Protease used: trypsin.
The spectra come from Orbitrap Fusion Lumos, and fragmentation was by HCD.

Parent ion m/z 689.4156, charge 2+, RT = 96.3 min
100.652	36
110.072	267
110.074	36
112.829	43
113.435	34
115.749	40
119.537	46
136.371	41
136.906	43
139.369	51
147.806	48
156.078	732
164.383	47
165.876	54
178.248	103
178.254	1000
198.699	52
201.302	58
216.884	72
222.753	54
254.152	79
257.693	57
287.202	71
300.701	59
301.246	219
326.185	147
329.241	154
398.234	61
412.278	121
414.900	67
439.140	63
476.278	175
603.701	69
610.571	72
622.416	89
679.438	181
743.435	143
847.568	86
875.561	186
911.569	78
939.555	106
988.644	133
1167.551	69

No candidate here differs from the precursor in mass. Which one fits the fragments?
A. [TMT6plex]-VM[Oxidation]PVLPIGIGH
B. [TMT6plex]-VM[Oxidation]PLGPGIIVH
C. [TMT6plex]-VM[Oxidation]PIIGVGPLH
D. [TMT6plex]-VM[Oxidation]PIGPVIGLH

Select D ([TMT6plex]-VM[Oxidation]PIGPVIGLH). Ion matches (b and y): 4 for A, 4 for B, 3 for C and 6 for D.

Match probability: 99%
What each peak is: 156.078 [y1+], 326.185 [y3+], 329.241 [b1+], 476.278 [b2+], 743.435 [b5+], 939.555 [b7+], 412.278 [b2-CH4SO+], 622.416 [b4-CH4SO+], 679.438 [b5-CH4SO+], 875.561 [b7-CH4SO+], 988.644 [b8-CH4SO+], 301.246 [a1+], 911.569 [a7+], 254.152 [int GPV], 110.072 [Imm-H]